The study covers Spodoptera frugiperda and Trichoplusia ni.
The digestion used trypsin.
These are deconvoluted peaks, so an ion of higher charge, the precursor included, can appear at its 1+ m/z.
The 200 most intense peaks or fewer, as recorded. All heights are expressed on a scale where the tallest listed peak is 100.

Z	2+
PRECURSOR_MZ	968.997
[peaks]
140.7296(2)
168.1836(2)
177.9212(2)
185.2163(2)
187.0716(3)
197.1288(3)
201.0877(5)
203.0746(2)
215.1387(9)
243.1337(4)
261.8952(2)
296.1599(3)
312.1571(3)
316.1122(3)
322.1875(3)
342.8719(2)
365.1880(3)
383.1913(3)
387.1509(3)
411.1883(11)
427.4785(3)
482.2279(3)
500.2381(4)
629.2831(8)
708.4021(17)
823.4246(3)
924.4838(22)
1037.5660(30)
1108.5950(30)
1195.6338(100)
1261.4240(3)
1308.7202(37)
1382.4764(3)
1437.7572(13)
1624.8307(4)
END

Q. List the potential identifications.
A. ELADAEISALTDATTIFR
Probability: 99%
Also possible: n/a

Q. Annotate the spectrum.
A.
1195.6338: y11
1308.7202: y12
1108.5950: y10
1037.5660: y9
924.4838: y8
708.4021: y6
1437.7572: y13
411.1883: b4-H2O
215.1387: a2
629.2831: b6
201.0877: internal AE
243.1337: b2
500.2381: b5
387.1509: internal ADAE
316.1122: internal DAE
823.4246: y7
482.2279: b5-H2O
322.1875: y2
296.1599: b3-H2O
187.0716: internal AD

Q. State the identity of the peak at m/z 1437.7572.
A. For m/z 1437.7572, the assignment is y13: the last 13 residues (EISALTDATTIFR), charge 1+.